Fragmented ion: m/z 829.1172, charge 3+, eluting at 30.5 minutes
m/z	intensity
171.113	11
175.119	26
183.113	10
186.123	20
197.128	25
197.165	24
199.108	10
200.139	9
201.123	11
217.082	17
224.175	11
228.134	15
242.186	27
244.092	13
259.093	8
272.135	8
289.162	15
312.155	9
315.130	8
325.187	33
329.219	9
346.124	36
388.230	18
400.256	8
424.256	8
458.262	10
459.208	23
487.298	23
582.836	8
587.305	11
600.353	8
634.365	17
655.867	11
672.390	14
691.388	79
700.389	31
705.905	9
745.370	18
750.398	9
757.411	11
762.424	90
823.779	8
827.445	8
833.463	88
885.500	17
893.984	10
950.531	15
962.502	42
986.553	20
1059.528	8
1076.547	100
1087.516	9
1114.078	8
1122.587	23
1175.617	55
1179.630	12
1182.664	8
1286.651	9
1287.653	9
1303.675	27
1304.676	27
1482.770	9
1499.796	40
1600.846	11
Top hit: KISEEIGKTPVQVNEAAGFVVNR (99%)
Modifications: none
Formula: C109H181N31O35
Error: -1.6 ppm
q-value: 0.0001
Residues the ladder does not order: K1-I2, P10-V11
Assignments:
1076.547 → y10
762.424 → y7
833.463 → y8
691.388 → y6
1175.617 → y11
962.502 → y9
1499.796 → y14
346.124 → int. SEE
325.187 → int. PVQ
700.389 → b6
242.186 → b2
1304.676 → y12 M+1
1303.675 → y12
175.119 → y1
197.128 → int. PV
487.298 → y4
459.208 → int. ISEE
1122.587 → y21++
186.123 → int. GK
986.553 → b9
388.230 → y3
217.082 → int. SE
634.365 → y5
885.500 → b8
228.134 → int. VQ
289.162 → y2
672.390 → a6
244.092 → int. NE
1600.846 → y15
171.113 → int. IG
224.175 → b2-H2O
587.305 → b5
655.867 → b12++
757.411 → b7
201.123 → int. IS
183.113 → int. IS-H2O
458.262 → b4
199.108 → int. TP
329.219 → b3
750.398 → y14++
1287.653 → y12-NH3 M+1
200.139 → int. VQ-CO
1286.651 → y12-NH3
1482.770 → y14-NH3
400.256 → int. IGKT
424.256 → int. PVQV
1182.664 → b11
582.836 → b11-H2O++
1059.528 → y10-NH3
272.135 → y2-NH3
315.130 → int. NEA
1114.078 → y21-NH3++
259.093 → int. EE

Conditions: Sample origin: Roseburia intestinalis L1-82. Conditions of this sample: strain: L1-82; genome: PRJNA30005; medium: YCFA with 0.5% glucose; time: mid-exponential phase. enzyme=trypsin. Measured on Q Exactive (HCD).